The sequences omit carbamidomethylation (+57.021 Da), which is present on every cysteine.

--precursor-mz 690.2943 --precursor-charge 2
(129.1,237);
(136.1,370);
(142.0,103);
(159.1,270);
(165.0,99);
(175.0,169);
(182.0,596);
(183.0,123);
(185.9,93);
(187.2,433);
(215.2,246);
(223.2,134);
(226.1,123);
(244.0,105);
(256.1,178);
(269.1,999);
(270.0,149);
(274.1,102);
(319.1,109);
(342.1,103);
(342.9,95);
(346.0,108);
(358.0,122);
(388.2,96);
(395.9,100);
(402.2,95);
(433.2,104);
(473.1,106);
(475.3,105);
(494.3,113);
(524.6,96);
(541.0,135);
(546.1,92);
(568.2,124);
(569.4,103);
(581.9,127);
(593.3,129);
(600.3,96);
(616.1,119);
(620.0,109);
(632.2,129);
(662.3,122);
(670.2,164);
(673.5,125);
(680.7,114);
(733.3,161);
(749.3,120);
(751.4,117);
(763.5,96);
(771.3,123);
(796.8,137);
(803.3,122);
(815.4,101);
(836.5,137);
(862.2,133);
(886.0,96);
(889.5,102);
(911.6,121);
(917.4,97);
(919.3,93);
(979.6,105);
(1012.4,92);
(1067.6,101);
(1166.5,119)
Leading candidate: VTMTCSASSSVSY
Match probability: 0.99
Mods: only the fixed ones
Calculated monoisotopic mass: 1378.5745 Da
Mass error: -0.3 ppm
Cleavages seen: 6 of 12
Measured neutral mass: 1378.574 Da
Cleavage: one end was not made by the enzyme
Order not shown by the fragments: V1-T4, S6-A7
Peak labels: 182.0 y1, 269.1 y2, 433.2 b4, 593.3 b5, 751.4 b7, 1012.4 b10, 662.3 b6-H2O, 733.3 b7-H2O, 136.1 Imm-Y

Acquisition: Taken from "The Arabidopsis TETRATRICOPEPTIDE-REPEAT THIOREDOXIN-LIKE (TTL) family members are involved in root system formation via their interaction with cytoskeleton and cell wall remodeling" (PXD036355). Species: Arabidopsis thaliana. Proteins were proteolysed with trypsin. Run on Orbitrap Fusion. Expect fragment mass errors of up to 0.5 m/z.